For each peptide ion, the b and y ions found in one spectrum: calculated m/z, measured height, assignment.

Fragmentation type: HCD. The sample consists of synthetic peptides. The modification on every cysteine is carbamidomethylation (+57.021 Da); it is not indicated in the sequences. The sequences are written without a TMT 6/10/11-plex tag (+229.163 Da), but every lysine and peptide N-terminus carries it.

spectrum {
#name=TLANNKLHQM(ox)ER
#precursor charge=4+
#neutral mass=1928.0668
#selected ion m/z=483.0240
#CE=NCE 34
Product m/z  int  annotation
175.119  22  y(1)+
304.162  4  y(2)+
331.218  9  b(1)+
358.661  13  y(5)++
444.302  30  b(2)+
450.947  17  b(8)+++
451.197  9  y(3)+
493.633  17  b(9)+++
515.339  22  b(3)+
550.845  100  b(6)++
579.255  22  y(4)+
585.659  9  b(11)+++
607.387  78  b(7)++
629.382  26  b(4)+
675.917  9  b(8)++
716.314  17  y(5)+
829.398  4  y(6)+
}

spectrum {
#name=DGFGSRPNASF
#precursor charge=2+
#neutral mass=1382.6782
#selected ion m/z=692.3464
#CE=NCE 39
Product m/z  int  annotation
166.086  41  y(1)+
253.118  33  y(2)+
345.197  100  b(1)+
402.219  41  b(2)+
425.224  49  b(6)++
438.198  2  y(4)+
530.772  15  b(8)++
535.251  36  y(5)+
549.287  52  b(3)+
566.291  9  b(9)++
606.308  51  b(4)+
609.807  19  b(10)++
691.352  8  y(6)+
693.341  36  b(5)+
778.384  4  y(7)+
835.406  12  y(8)+
849.442  3  b(6)+
982.474  6  y(9)+
1039.496  76  y(10)+
}

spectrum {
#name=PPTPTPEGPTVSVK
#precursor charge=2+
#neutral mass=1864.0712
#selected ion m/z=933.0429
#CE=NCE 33
Product m/z  int  annotation
327.223  12  b(1)+
376.276  100  y(1)+
424.276  4  b(2)+
475.344  31  y(2)+
525.323  100  b(3)+
562.376  67  y(3)+
571.835  7  y(9)++
622.358  2  y(10)++
661.445  14  y(4)+
670.885  4  y(11)++
723.424  59  b(5)+
859.545  22  y(6)+
916.567  61  y(7)+
949.519  42  b(7)+
1006.541  16  b(8)+
1045.609  4  y(8)+
1142.662  71  y(9)+
1204.641  8  b(10)+
1243.710  4  y(10)+
1303.710  16  b(11)+
1340.762  60  y(11)+
1390.742  15  b(12)+
1441.810  7  y(12)+
1489.810  14  b(13)+
1538.863  26  y(13)+
}